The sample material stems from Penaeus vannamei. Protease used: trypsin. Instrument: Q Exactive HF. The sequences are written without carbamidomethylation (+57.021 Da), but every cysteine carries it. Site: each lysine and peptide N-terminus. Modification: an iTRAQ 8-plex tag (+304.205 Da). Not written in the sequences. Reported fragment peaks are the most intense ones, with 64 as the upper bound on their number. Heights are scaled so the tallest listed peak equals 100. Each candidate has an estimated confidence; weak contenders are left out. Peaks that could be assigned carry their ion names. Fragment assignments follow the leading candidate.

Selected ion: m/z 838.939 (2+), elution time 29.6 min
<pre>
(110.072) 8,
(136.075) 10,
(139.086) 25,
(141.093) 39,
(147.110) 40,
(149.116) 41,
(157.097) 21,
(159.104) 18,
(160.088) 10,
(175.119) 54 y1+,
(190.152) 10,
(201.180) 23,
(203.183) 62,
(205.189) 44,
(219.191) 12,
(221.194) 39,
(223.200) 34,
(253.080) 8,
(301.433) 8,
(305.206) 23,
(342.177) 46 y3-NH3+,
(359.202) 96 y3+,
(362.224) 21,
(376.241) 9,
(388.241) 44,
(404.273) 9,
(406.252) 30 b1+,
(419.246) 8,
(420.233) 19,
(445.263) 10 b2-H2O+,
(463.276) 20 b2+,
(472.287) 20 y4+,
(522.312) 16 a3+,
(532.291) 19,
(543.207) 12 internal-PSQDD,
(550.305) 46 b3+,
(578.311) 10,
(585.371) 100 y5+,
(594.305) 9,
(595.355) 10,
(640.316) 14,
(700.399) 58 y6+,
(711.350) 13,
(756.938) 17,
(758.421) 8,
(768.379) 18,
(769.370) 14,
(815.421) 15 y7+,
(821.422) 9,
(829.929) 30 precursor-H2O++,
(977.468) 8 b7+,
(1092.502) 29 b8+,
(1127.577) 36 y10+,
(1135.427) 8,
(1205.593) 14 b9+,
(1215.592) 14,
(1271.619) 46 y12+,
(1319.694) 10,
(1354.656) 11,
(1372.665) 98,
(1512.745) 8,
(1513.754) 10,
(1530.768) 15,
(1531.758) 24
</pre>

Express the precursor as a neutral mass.
Mass (neutral) 1675.863 Da, computed as (m/z − 1.00728) × 2.

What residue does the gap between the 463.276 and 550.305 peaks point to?
Observed 87.029, residue mass 87.032, matched to serine (S).

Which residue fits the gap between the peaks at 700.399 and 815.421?
The gap comes to 115.022. The residue that fits is aspartate (D), residue mass 115.027.

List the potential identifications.
#1 TGSPSQDDIIPSR: 99%

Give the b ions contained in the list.
b1, b2, b3, b7, b8 and b9.